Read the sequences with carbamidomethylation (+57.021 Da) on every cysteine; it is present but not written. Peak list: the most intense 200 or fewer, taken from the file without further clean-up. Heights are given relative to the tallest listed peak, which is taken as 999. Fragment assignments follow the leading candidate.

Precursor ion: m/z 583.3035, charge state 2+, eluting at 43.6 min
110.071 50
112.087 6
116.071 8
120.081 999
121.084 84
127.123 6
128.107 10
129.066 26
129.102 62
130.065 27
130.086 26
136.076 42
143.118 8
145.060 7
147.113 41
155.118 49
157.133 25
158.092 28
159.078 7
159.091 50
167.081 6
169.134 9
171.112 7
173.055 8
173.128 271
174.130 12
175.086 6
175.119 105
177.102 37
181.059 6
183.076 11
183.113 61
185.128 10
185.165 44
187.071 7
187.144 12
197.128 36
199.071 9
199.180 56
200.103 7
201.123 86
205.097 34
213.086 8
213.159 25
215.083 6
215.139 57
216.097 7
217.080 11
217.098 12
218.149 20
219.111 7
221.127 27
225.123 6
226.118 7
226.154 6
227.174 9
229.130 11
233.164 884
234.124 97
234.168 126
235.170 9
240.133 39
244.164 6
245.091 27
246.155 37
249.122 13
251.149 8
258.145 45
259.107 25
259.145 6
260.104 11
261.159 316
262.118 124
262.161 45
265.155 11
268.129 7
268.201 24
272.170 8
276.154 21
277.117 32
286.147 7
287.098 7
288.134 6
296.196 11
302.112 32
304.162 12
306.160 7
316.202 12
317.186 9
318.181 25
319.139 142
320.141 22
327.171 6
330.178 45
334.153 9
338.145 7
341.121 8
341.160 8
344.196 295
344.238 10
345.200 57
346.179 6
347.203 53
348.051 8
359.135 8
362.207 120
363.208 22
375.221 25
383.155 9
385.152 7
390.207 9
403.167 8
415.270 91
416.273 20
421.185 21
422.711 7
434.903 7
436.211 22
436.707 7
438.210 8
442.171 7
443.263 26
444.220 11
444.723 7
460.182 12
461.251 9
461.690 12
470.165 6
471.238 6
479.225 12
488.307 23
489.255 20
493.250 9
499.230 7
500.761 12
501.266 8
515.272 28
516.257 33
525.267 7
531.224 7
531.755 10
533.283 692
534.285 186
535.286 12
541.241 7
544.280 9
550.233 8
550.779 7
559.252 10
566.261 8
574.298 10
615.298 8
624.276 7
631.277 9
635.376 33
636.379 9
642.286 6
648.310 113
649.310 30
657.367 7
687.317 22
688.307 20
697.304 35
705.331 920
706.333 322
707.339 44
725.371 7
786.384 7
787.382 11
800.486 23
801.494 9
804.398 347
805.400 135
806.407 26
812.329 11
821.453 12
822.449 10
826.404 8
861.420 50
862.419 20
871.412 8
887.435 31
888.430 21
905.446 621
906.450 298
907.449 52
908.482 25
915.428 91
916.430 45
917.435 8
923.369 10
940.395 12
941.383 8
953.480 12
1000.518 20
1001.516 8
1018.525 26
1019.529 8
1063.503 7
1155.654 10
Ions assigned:
y1 +R 175.119
y2 +A 246.155
y3 +T 347.203
y4 +W 533.283
y5 +D 648.310
y6 +G 705.331
y7 +V 804.398
y8 +T 905.446
y9 +L 1018.525
b2 +FL 261.159
b3 +T 362.207
y1-NH3 158.092
y2-NH3 229.130
y3-NH3 330.178
y4-H2O 515.272
y4-NH3 516.257
y5-NH3 631.277
y6-H2O 687.317
y6-NH3 688.307
y7-H2O 786.384
y8-H2O 887.435
y8-H2O++ 444.220
y9-H2O 1000.518
y9-H2O++ 500.761
b3-H2O 344.196
b4-H2O 443.263
a2 233.164
precursor-H2O++ 574.298
internal GD-CO 145.060
internal GD 173.055
internal TV-CO 173.128
internal TV-H2O 183.113
internal LT-CO 187.144
internal LT-H2O 197.128
internal TV 201.123
internal LT 215.139
internal TVG-H2O 240.133
internal TVG 258.145
internal WT 288.134
internal DW 302.112
internal GDW 359.135
internal GDWT 460.182
R-NH3 immonium 112.087
F immonium 120.081
W immonium 159.091
F immonium M+1 121.084
internal TV-CO M+1 174.130
a2 M+1 234.168
a2 M+2 235.170
b2 M+1 262.161
b3-H2O M+1 345.200
b3 M+1 363.208
y8-H2O++ M+1 444.723
y9-H2O++ M+1 501.266
y4 M+1 534.285
y4 M+2 535.286
y5 M+1 649.310
y6 M+1 706.333
y6 M+2 707.339
y7 M+1 805.400
y7 M+2 806.407
y8 M+1 906.450
y8 M+2 907.449
y9-H2O M+1 1001.516
y9 M+1 1019.529
Call: FLTVGDWTAR [0.99]
Mods: none
Cleavages seen: 9 of 9
Species: Homo sapiens
Order not fixed by the main ion series: none

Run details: The material is from Homo sapiens. Spectra were acquired by HCD fragmentation.